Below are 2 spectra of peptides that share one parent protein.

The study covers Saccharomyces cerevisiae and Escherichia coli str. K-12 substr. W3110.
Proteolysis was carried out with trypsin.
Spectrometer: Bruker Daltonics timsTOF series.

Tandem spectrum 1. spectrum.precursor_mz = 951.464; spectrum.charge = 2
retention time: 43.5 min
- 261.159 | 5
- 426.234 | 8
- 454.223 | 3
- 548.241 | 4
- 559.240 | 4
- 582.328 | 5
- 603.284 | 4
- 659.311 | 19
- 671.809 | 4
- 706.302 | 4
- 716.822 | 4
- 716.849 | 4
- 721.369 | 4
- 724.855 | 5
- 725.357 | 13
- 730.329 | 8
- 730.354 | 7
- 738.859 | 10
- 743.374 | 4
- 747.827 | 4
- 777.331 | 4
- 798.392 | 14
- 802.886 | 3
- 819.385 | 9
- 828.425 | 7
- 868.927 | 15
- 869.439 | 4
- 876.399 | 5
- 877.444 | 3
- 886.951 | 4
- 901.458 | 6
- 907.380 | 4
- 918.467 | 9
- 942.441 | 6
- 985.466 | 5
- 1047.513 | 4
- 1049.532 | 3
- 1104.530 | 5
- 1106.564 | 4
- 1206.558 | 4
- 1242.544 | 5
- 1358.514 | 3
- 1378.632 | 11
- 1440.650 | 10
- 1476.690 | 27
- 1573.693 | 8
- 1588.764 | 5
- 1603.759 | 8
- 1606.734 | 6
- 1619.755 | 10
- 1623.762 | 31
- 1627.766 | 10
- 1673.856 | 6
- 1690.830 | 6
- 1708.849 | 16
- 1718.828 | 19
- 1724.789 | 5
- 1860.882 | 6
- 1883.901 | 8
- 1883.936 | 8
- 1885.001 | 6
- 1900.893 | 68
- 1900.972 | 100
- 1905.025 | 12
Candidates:
1) FLKETNNAEGTDGVFLF, probability 0.99
Peak identities: 426.23 y3+ +FLF | 582.33 y5+ +GV | 798.39 y7+ +TD | 261.16 b2+ +FL | 918.47 b8+ | 1047.51 b9+ +E | 1104.53 b10+ +G | 603.28 b11++ +T | 1476.69 b14+ +DGV | 738.86 b14++ | 1623.76 b15+ +F | 868.93 b16++ +L | 730.33 b14-NH3++ | 1606.73 b15-NH3+ | 1718.83 b16-H2O+

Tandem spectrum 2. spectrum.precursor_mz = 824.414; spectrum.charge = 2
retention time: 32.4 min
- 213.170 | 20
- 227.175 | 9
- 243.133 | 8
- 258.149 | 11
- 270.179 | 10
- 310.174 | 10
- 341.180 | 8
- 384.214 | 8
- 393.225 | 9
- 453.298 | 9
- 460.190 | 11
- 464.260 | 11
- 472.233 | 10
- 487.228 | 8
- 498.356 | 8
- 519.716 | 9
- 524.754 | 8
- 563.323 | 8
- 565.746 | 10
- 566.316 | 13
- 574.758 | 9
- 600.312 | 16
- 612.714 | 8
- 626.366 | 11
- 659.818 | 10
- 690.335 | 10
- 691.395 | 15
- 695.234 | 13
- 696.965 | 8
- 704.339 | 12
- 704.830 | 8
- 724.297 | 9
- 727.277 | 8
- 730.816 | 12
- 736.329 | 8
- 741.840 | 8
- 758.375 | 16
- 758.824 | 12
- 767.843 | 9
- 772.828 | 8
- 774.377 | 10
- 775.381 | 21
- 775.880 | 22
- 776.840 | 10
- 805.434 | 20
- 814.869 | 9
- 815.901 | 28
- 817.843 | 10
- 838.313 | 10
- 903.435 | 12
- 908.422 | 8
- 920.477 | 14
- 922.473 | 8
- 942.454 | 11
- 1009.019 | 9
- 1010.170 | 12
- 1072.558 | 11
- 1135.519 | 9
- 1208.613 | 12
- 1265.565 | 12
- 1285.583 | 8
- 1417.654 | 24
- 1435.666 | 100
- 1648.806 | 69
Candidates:
1) VIGLGC[Carbamidomethyl]ENNQVAAFR, probability 0.99
Peak identities: 393.23 y3+ +AFR | 464.26 y4+ +A | 563.32 y5+ +V | 691.40 y6+ +Q | 805.43 y7+ +N | 524.75 y9++ +EN | 1265.57 y11+ +GC[Carbamidomethyl] | 1435.67 y13+ +GL | 270.18 b3+ +VIG | 600.31 b6+ +LGC[Carbamidomethyl] | 1417.65 y13-H2O+ | 815.90 prec-NH3++

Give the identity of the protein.
Altronate dehydratase (uxaA, P42604, Escherichia coli).

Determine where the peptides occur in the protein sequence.
FLKETNNAEGTDGVFLF (144-160), VIGLGCENNQVAAFR (194-208).

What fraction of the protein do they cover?
6%, that is 32 of 495 residues.